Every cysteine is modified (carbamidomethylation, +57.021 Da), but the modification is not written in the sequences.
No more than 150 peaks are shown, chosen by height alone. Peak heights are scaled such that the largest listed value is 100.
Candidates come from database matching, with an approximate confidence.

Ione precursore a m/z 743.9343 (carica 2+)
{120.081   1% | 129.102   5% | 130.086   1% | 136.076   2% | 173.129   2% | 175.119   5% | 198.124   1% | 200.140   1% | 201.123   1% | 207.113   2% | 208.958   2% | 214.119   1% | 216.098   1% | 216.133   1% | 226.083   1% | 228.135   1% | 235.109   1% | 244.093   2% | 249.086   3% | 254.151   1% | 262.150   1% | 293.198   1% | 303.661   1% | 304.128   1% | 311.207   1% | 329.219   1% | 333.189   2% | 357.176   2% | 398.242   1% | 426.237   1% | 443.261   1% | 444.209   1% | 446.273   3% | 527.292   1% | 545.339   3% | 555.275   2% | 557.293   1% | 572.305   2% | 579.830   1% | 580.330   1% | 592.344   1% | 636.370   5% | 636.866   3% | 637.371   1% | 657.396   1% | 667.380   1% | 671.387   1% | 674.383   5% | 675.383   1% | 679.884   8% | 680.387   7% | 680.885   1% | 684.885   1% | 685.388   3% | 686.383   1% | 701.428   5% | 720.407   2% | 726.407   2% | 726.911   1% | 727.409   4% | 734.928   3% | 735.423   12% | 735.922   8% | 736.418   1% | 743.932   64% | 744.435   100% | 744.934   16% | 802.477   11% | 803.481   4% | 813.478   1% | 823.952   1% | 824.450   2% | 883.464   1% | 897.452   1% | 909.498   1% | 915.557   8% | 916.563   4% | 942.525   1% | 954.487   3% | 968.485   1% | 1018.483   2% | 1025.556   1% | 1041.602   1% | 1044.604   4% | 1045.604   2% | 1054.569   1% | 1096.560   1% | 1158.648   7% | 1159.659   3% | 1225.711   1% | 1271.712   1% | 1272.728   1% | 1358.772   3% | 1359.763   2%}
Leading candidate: KSLNEIKEVLASR
Confidence in the match: very strong
Mods: none | Precursor mass error: +1.7 ppm | Explained intensity: 86% | Bond coverage: 12 of 12 | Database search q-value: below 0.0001 | Precursor neutral mass: 1485.854 Da | Residues whose order the peaks leave open: none
Explained peaks: internal-SL-CO = 173.129, y1 = 175.119, b2-H2O = 198.124, internal-LN-CO = 200.140, internal-SL = 201.123, internal-NE-CO = 216.098, b2 = 216.133, internal-NE-H2O = 226.083, internal-LN = 228.135, internal-NE = 244.093, y2 = 262.150, b3-H2O = 311.207, b3 = 329.219, y3 = 333.189, internal-LNE = 357.176, b7-H2O(2+) = 398.242, b4-NH3 = 426.237, b4 = 443.261, internal-SLNE = 444.209, y4 = 446.273, y5 = 545.339, b5-NH3 = 555.275, b5 = 572.305, y10(2+) = 579.830, y10(2+) isotope = 580.330, y11(2+) = 636.370, y11(2+) isotope = 636.866, y11(2+) 2nd isotope = 637.371, a6 = 657.396, b6-H2O = 667.380, y6 = 674.383, y6 isotope = 675.383, y12(2+) = 679.884, y12(2+) isotope = 680.387, y12(2+) 2nd isotope = 680.885, b6 = 685.388, precursor-H2O(2+) = 734.928, precursor-NH3(2+) = 735.423, precursor-NH3(2+) isotope = 735.922, precursor-NH3(2+) 2nd isotope = 736.418, precursor(2+) = 743.932, precursor(2+) isotope = 744.435, precursor(2+) 2nd isotope = 744.934, y7 = 802.477, y7 isotope = 803.481, b7 = 813.478, y8 = 915.557, y8 isotope = 916.563, b8 = 942.525, b9 = 1041.602, y9 = 1044.604, y9 isotope = 1045.604, y10 = 1158.648, y10 isotope = 1159.659, b11 = 1225.711, y12 = 1358.772

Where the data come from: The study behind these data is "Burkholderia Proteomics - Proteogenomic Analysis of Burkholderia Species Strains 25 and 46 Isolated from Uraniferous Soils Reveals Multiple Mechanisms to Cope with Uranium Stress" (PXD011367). The analysed material came from Burkholderia sp. H5.7(2011). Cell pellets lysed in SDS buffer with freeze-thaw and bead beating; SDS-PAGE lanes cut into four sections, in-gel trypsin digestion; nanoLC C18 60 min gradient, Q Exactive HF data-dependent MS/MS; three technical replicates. Proteins were cut into peptides with trypsin.